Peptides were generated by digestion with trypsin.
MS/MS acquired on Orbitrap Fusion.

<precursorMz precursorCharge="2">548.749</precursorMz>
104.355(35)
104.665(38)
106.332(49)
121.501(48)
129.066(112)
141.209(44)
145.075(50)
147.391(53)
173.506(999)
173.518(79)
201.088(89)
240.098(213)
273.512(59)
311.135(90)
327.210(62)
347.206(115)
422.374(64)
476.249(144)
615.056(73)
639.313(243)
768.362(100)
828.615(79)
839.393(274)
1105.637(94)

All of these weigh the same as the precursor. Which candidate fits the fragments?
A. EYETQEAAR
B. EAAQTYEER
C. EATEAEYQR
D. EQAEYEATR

Candidate D. For the b and y ions, the match counts are 0 for A, 1 for B, 1 for C and 5 for D.

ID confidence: 0.99
Interpreted peaks: 839.393 is y7, 639.313 is y5, 240.098 is b2-H2O, 476.249 is y4, 347.206 is y3, 768.362 is y6, 311.135 is b3-H2O